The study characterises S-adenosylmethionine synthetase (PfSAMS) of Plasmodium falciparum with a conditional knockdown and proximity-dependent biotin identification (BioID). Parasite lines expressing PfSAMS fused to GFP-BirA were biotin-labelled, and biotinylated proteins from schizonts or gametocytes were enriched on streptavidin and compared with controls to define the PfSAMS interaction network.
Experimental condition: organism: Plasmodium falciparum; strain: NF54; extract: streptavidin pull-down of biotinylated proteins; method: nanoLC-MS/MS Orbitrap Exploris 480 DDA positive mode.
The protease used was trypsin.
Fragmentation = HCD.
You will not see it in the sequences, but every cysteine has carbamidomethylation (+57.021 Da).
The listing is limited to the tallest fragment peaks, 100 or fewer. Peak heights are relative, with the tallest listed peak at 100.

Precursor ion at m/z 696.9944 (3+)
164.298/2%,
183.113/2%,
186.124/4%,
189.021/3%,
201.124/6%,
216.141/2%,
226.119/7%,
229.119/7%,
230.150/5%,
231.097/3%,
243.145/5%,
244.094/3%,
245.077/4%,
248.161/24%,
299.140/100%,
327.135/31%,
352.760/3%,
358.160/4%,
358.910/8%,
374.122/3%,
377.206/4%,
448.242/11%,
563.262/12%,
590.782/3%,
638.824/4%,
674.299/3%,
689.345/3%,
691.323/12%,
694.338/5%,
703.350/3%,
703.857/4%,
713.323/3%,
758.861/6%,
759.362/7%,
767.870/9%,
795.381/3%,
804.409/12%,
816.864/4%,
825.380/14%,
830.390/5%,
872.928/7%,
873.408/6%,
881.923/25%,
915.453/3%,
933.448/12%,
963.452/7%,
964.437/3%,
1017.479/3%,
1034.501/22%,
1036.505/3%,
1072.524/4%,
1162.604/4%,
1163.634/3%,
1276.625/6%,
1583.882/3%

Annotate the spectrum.
201.124 (int. LD-CO), 229.119 (int. LD), 230.150 (y2-H2O+), 231.097 (int. TE), 243.145 (int. NK), 244.094 (int. EN), 245.077 (int. DE), 248.161 (y2+), 299.140 (a2+), 327.135 (b2+), 358.160 (int. LDE), 374.122 (int. DEE), 377.206 (y3+), 448.242 (y4+), 563.262 (y5+), 638.824 (y11++), 674.299 (y6-NH3+), 691.323 (y6+), 694.338 (y12-H2O++), 703.350 (y12++), 703.857 (y12++ isotope), 758.861 (y13-H2O++), 759.362 (y13-NH3++), 767.870 (y13++), 804.409 (y7+), 816.864 (y14-NH3++), 825.380 (y14++), 872.928 (y15-H2O++), 873.408 (y15-NH3++), 881.923 (y15++), 915.453 (y8-H2O+), 933.448 (y8+), 963.452 (y16++), 1017.479 (y9-NH3+), 1034.501 (y9+), 1162.604 (y10+), 1276.625 (y11+)

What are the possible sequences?
YYLDEENKTEIQDAETK (near certain, 99%)

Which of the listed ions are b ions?
b2.